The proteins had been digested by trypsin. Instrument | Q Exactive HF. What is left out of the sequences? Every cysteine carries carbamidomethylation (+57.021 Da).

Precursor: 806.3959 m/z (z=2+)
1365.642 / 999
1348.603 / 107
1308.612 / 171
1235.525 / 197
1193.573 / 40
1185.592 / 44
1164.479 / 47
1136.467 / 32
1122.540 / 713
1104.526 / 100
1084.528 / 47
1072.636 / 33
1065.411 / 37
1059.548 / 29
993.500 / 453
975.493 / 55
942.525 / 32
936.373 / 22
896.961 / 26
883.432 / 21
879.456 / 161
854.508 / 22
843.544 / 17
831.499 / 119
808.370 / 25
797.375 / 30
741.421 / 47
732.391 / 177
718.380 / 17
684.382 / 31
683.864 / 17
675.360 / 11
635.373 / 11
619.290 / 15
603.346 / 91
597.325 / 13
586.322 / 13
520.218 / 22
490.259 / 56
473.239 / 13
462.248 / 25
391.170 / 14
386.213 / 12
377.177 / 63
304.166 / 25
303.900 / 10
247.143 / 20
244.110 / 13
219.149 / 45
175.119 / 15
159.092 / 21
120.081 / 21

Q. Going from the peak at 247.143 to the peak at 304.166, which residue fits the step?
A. The spacing comes out at 57.023. That corresponds to glycine (G), residue mass 57.021.

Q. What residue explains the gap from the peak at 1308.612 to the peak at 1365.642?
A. The match is glycine (G): gap 57.030, residue mass 57.021.

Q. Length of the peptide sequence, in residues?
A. Number of residues: 13.

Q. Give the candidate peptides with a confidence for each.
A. VFGWENFELISDR
Certainty: 0.99
Other possibilities: none close

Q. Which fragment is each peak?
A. 175.119 y1, 377.177 y3, 490.259 y4, 603.346 y5, 732.391 y6, 879.456 y7, 993.500 y8, 1308.612 y10, 1365.642 y11, 247.143 b2, 304.166 b3, 619.290 b5, 1122.540 b9, 473.239 y4-NH3, 586.322 y5-NH3, 975.493 y8-H2O, 1348.603 y11-NH3, 1104.526 b9-H2O, 219.149 a2, 244.110 GW internal, 520.218 FGWE internal, 120.081 Imm-F, 159.092 Imm-W

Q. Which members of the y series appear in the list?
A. y1, y3, y4, y5, y6, y7, y8, y10 and y11.

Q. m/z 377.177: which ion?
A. mz=377.177; ion=y3; description=the last 3 residues (SDR), charge 1+

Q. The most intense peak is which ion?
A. m/z 1365.642: y11, the last 11 residues (GWENFELISDR), charge 1+.

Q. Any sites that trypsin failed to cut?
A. No, none.